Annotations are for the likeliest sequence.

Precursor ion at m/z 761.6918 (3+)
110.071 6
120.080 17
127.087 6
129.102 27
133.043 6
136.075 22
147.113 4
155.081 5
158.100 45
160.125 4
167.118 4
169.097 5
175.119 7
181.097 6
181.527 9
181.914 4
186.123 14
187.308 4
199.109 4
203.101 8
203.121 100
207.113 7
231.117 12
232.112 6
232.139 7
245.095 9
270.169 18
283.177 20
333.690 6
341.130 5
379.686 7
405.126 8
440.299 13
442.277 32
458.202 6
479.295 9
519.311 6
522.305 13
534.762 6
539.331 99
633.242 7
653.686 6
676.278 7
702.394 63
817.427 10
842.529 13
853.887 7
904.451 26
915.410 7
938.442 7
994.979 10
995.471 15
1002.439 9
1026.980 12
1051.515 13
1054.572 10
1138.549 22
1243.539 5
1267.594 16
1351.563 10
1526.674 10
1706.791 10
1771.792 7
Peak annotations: 175.12 (y1); 232.14 (y2); 442.28 (y4); 539.33 (y5); 270.17 (y5 2+); 702.39 (y6); 817.43 (y7); 904.45 (y8); 1051.52 (y9); 1138.55 (y10); 1267.59 (y11); 1526.67 (y13); 1026.98 (y18 2+); 231.12 (b2); 522.31 (y5-NH3); 203.12 (a2); 186.12 (int. GK); 283.18 (int. GKP); 120.08 (immonium F); 133.04 (immonium C(cam)); 136.08 (immonium Y)
Candidate: MVP(ox)GKPMC(cam)VESFSDYPPLGR
Est. probability: 0.80
Also possible: MVPGKPM(ox)C(cam)VESFSDYPPLGR, probability 0.10; MVPGKP(ox)MC(cam)VESFSDYPPLGR, probability 0.05
Localization is not certain.
Protein's organism: Mus musculus
Observed mass: 2282.054 Da

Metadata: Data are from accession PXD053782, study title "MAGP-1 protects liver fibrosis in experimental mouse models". Species of origin: Mus musculus. Recorded for this sample: material: liver extracellular matrix scaffold; genotype: wild type (Mfap2+/+ littermate); treatment: carbon tetrachloride (CCl4) injection; time: 8 weeks of CCl4; extract: decellularized insoluble matrix, in-solution digest. The protein sample was treated with trypsin for digestion. Measured on LTQ Orbitrap Elite (HCD).